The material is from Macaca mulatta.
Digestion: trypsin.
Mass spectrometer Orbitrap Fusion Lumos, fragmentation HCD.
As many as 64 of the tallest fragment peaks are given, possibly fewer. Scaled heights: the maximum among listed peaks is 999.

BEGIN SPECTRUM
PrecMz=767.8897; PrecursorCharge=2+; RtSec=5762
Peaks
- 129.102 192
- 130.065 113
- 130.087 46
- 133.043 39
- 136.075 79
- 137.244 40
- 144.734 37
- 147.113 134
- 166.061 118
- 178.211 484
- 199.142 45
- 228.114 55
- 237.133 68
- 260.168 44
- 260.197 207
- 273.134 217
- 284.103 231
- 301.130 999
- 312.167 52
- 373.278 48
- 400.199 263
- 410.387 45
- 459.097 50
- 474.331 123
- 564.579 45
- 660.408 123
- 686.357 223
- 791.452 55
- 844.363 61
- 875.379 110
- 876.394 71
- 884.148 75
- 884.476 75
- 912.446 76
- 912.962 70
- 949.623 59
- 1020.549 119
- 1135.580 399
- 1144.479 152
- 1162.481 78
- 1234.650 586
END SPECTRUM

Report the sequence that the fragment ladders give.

The precursor at m/z 767.8897, charge 2+, has a neutral mass of 1533.765 Da.

y series read C-terminus first; origin at water plus a proton (19.018):
y1 147.113: +128.095 = K
y2 260.197: +113.084 = L/I
y3 373.278: +113.081 = L/I
y4 474.331: +101.053 = T
y5 660.408: +186.077 = W
y6 791.452: +131.044 = M
y8 1020.549: +229.097 = a gap that may be Q + T (this step gives no order)
y9 1135.580: +115.031 = D
y10 1234.650: +99.070 = V
Delta mass, final y ion to intact peptide (MH+): 300.12 = a gap that may be H + Y, or N + W (this step gives no order)

b series from the N-terminal end, starting value H+ (1.007):
b2 301.130: +300.123 = a gap that may be H + Y, or N + W (this step gives no order)
b3 400.199: +99.069 = V
b? 875.379: +475.180 = residues left unassigned

Together the steps give {300.123}VD{229.097}MWTLLK, with each open stretch written as its mass. L stands for leucine or isoleucine, which have the same mass.

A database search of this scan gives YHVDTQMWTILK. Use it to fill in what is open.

- YH: calculated 300.122, observed 300.123
- TQ: calculated 229.106, observed 229.097
The peptide's calculated mass is 1533.765 Da.

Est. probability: 99%
Peak annotations: y1-H2O = 129.102; y1-NH3 = 130.087; Imm-Y = 136.075; y1 = 147.113; HV internal = 237.133; y2 = 260.197; a2 = 273.134; b2 = 301.130; y3 = 373.278; b3 = 400.199; y4 = 474.331; y5 = 660.408; y11++ = 686.357; y6 = 791.452; b7 = 875.379; y8 = 1020.549; y9 = 1135.580; b9-H2O = 1144.479; b9 = 1162.481; y10 = 1234.650